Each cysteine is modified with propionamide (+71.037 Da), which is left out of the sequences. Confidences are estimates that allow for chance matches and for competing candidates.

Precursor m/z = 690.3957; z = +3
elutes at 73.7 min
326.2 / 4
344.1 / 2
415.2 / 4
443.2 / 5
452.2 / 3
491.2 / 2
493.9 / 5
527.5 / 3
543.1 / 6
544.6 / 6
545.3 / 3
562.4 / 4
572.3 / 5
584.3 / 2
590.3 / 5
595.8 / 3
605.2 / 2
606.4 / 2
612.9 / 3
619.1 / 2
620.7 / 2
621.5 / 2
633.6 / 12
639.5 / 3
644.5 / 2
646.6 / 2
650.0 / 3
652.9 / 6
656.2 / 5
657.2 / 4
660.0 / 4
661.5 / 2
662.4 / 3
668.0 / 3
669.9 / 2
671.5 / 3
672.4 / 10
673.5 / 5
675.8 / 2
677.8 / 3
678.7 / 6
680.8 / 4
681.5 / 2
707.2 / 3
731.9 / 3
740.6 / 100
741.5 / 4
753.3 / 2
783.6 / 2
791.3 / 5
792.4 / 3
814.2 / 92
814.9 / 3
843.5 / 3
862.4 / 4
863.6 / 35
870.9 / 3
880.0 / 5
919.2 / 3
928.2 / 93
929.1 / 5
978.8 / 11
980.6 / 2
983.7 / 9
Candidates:
1. ITEVFPAAADIGLVEVLRR - firm
Modified residues: none
Molecular formula: C94H157N25O27
Calculated monoisotopic mass: 2068.1681 Da
Precursor error: -1.4 ppm
Intensity explained: 65%
Bond coverage: 6 of 18
Residues whose order the peaks leave open: P6-V14, E15-R19
What each peak is: b3 344.1; b4 443.2; b5 590.3; y5 672.4; y5 iso1 673.5; y14^2 740.6; y15^2 814.2; y16^2 863.6; y17^2 928.2; y18^2 978.8

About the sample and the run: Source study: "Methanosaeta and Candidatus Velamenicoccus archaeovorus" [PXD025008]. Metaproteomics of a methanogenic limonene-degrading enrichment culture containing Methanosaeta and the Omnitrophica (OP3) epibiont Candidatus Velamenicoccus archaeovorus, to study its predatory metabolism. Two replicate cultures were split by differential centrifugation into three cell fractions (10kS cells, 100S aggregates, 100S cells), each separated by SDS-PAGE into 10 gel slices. Sample conditions: run type: fraction series; organism: Methanosaeta and Candidatus Velamenicoccus archaeovorus (enrichment culture); material: cells; medium: methanogenic medium with limonene as carbon source; fraction: gel slice 01. Peptides were generated by digestion with trypsin. Instrument: LTQ Orbitrap Velos, CID. Fragment tolerance: 0.5 m/z.